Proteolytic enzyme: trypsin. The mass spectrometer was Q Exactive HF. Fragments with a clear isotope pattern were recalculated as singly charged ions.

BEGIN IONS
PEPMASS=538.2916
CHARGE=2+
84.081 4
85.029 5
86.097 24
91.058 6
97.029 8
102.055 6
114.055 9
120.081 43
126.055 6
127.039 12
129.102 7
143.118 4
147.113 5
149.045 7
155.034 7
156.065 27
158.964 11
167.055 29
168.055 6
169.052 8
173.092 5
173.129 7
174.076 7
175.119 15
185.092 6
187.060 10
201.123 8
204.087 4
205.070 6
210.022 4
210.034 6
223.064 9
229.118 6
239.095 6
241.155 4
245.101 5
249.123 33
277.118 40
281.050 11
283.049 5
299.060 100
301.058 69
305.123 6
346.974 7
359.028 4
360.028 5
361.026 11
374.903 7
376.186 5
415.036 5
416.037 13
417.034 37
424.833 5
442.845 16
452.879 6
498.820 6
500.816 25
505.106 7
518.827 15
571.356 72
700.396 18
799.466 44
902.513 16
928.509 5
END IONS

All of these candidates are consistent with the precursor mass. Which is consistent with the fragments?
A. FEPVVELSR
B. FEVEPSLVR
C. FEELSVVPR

It's B: FEVEPSLVR. A count of matched b and y ions gives 4 for A, 7 for B and 4 for C.

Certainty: 99%
What each peak is: L/I immonium at 86.097 | E immonium at 102.055 | F immonium at 120.081 | y(1) at 175.119 | a(2) at 249.123 | b(2) at 277.118 | b(3) at 376.186 | y(5) at 571.356 | y(6) at 700.396 | y(7) at 799.466 | y(8) at 928.509